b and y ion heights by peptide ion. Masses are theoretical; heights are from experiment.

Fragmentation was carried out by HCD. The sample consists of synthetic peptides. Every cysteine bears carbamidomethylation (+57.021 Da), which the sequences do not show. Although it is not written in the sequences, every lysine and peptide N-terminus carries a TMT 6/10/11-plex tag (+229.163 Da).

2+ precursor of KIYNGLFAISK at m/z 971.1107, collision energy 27
376.276[84] [y1]
463.308[100] [y2]
576.392[38] [y3]
587.428[76] [b1]
647.429[30] [y4]
683.418[31] [b8²⁺]
700.512[26] [b2]
739.960[26] [b9²⁺]
783.476[17] [b10²⁺]
794.497[31] [y5]
863.576[41] [b3]
964.603[41] [y7]
977.618[24] [b4]
1078.646[24] [y8]
1147.724[23] [b6]
1241.709[37] [y9]
1354.793[39] [y10]
1478.914[42] [b9]
1565.946[26] [b10]

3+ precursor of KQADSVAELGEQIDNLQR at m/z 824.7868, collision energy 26
175.119[22] [y1]
451.279[67] [b4²⁺]
494.795[11] [b5²⁺]
530.305[33] [y4]
544.329[33] [b6²⁺]
579.848[33] [b7²⁺]
644.369[100] [b8²⁺]
645.331[22] [y5]
700.911[78] [b9²⁺]
729.422[33] [b10²⁺]
758.416[22] [y6]
793.943[33] [b11²⁺]
857.972[33] [b12²⁺]
886.474[22] [y7]
914.514[22] [b13²⁺]
972.028[33] [b14²⁺]
1015.517[11] [y8]
1072.538[56] [y9]
1185.622[22] [y10]
1314.665[11] [y11]
1385.702[11] [y12]

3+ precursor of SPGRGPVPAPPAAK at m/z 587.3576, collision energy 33
308.205[19] [y4²⁺]
314.192[9] [b4²⁺]
317.202[20] [b1]
342.703[5] [b5²⁺]
356.731[100] [y5²⁺]
376.276[9] [y1]
391.230[1] [b6²⁺]
440.764[18] [b7²⁺]
447.313[9] [y2]
471.276[1] [b3]
489.290[11] [b8²⁺]
518.350[9] [y3]
524.809[41] [b9²⁺]
573.335[26] [b10²⁺]
615.403[37] [y4]
621.861[3] [b11²⁺]
627.378[2] [b4]
657.380[5] [b12²⁺]
692.899[4] [b13²⁺]
712.456[36] [y5]
722.435[27] [y13²⁺]
783.493[3] [y6]
880.545[13] [y7]
1048.610[11] [b9]
1076.667[1] [y9]
1133.688[1] [y10]

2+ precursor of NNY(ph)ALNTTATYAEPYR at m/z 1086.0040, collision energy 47
175.119[89] [y1]
338.182[9] [y2]
344.213[77] [b1]
435.235[100] [y3]
458.256[79] [b2]
564.278[6] [y4]
635.315[9] [y5]
701.286[38] [b3]
772.323[39] [b4]
798.378[8] [y6]
885.407[23] [b5]
899.426[4] [y7]
970.463[4] [y8]
999.450[12] [b6]
1071.510[6] [y9]
1286.601[3] [y11]

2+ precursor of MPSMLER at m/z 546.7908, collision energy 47
175.119[100] [y1]
304.162[8] [y2]
361.211[56] [b1]
417.246[5] [y3]
458.263[4] [b2]
545.295[41] [b3]
548.286[5] [y4]
635.318[6] [y5]
676.336[20] [b4]
732.371[17] [y6]
789.420[3] [b5]

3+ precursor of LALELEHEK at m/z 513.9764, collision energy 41
321.692[41] [y3²⁺]
343.254[19] [b1]
376.276[41] [y1]
386.214[2] [y4²⁺]
414.291[44] [b2]
442.756[2] [y5²⁺]
505.318[86] [y2]
518.305[3] [b7²⁺]
527.375[46] [b3]
563.819[1] [y7²⁺]
582.827[2] [b8²⁺]
599.337[1] [y8²⁺]
642.377[30] [y3]
656.418[100] [b4]
769.502[23] [b5]
771.420[9] [y4]
884.504[3] [y5]
898.545[20] [b6]
1013.547[1] [y6]

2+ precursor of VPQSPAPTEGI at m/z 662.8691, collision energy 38
132.102[15] [y1]
189.123[15] [y2]
318.166[7] [y3]
329.239[100] [b1]
419.214[6] [y4]
426.291[3] [b2]
516.266[40] [y5]
554.350[27] [b3]
587.304[2] [y6]
641.382[57] [b4]
684.356[2] [y7]
738.435[4] [b5]
809.472[84] [b6]
1007.572[4] [b8]
1136.615[2] [b9]
1193.636[1] [b10]

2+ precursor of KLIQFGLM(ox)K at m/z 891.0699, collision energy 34
376.276[72] [y1]
471.331[9] [b4²⁺]
523.311[15] [y2]
573.376[12] [b6²⁺]
587.428[100] [b1]
629.918[13] [b7²⁺]
693.417[19] [y4]
700.512[54] [b2]
703.436[4] [b8²⁺]
813.596[61] [b3]
840.485[19] [y5]
941.655[49] [b4]
968.544[14] [y6]
1081.628[11] [y7]
1088.723[21] [b5]
1145.745[15] [b6]
1194.712[10] [y8]
1258.829[20] [b7]
1405.864[4] [b8]

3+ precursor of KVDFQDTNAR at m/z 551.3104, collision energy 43
175.119[63] [y1]
246.156[9] [y2]
294.218[15] [b1²⁺]
343.752[6] [b2²⁺]
360.199[4] [y3]
401.265[100] [b3²⁺]
461.247[61] [y4]
474.800[16] [b4²⁺]
538.829[18] [b5²⁺]
576.274[8] [y5]
596.342[42] [b6²⁺]
646.866[5] [b7²⁺]
703.888[4] [b8²⁺]
739.406[6] [b9²⁺]
851.401[29] [y7]
966.428[8] [y8]
1065.496[7] [y9]

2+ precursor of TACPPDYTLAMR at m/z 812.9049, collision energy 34
175.119[46] [y1]
306.159[6] [y2]
331.218[40] [b1]
377.197[5] [y3]
402.255[47] [b2]
490.281[8] [y4]
532.266[11] [y9²⁺]
562.286[97] [b3]
591.328[6] [y5]
659.338[6] [b4]
754.392[100] [y6]
869.419[6] [y7]
871.418[58] [b6]
966.471[19] [y8]
1034.481[6] [b7]
1063.524[90] [y9]
1135.529[15] [b8]
1223.555[22] [y10]
1248.613[8] [b9]
1294.592[30] [y11]
1319.650[10] [b10]
1450.691[8] [b11]

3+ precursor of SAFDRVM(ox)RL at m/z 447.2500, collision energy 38
132.102[12] [y1]
288.203[12] [y2]
317.202[38] [b1]
403.221[12] [y6²⁺]
403.722[100] [b5²⁺]
435.238[12] [y3]
453.256[25] [b6²⁺]
534.307[12] [y4]
535.308[75] [b3]
650.335[100] [b4]